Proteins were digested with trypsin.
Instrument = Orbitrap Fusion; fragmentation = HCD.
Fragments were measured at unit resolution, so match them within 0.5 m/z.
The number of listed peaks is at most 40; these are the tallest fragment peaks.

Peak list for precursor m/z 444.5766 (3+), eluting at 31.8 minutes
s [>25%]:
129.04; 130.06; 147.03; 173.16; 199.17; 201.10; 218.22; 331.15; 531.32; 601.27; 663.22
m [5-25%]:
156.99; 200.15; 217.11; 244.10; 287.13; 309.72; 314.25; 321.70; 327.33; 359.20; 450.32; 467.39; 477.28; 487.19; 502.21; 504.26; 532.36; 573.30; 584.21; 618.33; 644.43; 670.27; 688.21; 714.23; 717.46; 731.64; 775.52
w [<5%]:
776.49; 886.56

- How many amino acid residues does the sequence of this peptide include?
  The peptide has 12 residues.

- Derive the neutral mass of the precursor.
  With 1.00728 as the proton mass, (m/z − 1.00728) × 3 = 1330.708 Da.

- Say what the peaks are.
  147.03 -> y1; 218.22 -> y2; 331.15 -> y3; 531.32 -> y5; 644.43 -> y6; 731.64 -> y7; 487.19 -> b4; 244.10 -> b4^2; 601.27 -> b5; 688.21 -> b6; 129.04 -> y1-H2O; 201.10 -> y2-NH3; 670.27 -> b6-H2O; 573.30 -> a5; 584.21 -> b5-NH3 or b11-H2O^2; 532.36 -> y5 isotope

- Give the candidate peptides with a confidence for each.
  KNEDNSLSILAK (99%)

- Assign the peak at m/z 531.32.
  m/z 531.32 is identified as y5, representing the last 5 residues (SILAK), charge 1+.

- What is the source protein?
  Cadherin-8 (Cdh8, P97291), residues 549 to 560.

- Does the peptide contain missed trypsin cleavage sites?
  1, located after K1.